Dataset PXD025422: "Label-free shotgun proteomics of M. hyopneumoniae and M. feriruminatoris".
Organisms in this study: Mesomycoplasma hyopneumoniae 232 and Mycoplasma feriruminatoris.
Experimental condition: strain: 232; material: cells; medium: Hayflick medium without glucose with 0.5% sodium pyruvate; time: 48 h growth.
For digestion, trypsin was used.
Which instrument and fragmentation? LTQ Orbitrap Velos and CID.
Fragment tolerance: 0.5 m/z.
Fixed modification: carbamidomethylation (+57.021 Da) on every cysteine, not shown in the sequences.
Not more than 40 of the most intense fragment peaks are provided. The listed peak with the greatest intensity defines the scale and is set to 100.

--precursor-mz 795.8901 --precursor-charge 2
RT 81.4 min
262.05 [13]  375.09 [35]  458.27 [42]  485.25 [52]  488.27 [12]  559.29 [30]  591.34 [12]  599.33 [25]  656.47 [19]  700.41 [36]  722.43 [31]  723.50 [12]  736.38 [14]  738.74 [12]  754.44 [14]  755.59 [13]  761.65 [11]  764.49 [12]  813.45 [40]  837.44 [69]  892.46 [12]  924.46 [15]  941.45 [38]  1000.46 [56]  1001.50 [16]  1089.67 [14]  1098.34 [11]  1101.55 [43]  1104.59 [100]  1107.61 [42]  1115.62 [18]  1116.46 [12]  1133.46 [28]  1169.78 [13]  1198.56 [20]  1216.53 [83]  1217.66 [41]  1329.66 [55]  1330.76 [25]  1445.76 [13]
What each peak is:
  458.27 y4+
  559.29 y5+
  722.43 y6+
  837.44 y7+
  1000.46 y8+
  1101.55 y9+
  1216.53 y10+
  1329.66 y11+
  738.74 y12++
  262.05 b2+
  375.09 b3+
  591.34 b5+
  754.44 b6+
  1133.46 b9+
  1198.56 y10-H2O+
  656.47 y11-H2O++
  736.38 b6-H2O+
  723.50 y6+ isotope
  1001.50 y8+ isotope
  1217.66 y10+ isotope
  1330.76 y11+ isotope
Interpretation: NFLDTYDYTPITK
Probability: 99%
Error: +2.7 ppm | Intensity explained: 58% | Cleavages seen: 9 of 12 | From protein: PB1 domain-containing protein (mhp683, Q5ZZM4) | Position in protein: 107-119 | Organism: Mesomycoplasma hyopneumoniae | Specificity: one end was not made by the enzyme | Stretches of unproven order: P10-K13